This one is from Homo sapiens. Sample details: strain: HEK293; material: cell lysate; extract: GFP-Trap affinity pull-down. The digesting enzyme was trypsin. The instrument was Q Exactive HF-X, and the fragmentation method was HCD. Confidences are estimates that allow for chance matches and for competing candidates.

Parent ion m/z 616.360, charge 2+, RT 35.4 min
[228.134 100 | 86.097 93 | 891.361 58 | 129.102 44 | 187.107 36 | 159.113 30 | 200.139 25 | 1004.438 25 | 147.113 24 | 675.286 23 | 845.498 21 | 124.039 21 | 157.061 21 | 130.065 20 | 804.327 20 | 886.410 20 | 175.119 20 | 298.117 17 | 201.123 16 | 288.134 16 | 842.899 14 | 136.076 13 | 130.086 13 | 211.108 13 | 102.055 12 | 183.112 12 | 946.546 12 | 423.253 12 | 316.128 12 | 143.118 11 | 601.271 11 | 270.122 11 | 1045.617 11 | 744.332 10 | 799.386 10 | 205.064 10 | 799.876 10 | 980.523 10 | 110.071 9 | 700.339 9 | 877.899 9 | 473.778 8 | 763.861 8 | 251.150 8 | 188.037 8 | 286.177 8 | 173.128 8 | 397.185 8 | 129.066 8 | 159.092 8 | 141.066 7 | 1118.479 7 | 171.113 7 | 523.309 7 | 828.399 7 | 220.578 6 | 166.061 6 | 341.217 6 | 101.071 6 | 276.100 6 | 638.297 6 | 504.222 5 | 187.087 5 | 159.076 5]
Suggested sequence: SVVTPARVQFK
Est. probability: 90%
Elemental formula: C56H94N16O15 | Intensity explained: 22% | Backbone bonds with an ion: 4 of 10 | Organism: Homo sapiens | Measured neutral mass: 1230.705 Da
Fragment assignments: 129.102 y1-H2O, 187.107 b2, 159.113 a2, 147.113 y1, 845.498 y7, 130.086 y1-NH3, 946.546 y8, 423.253 y7^2+, 1045.617 y9, 473.778 y8^2+, 286.177 b3, 523.309 y9^2+, 101.071 imm. Q
Likely interfering peptide: INISEGNCPER (2+), giving 175.119 y1, 228.134 b2, 341.217 b3, 504.222 y4, 675.286 y6, 804.327 y7, 891.361 y8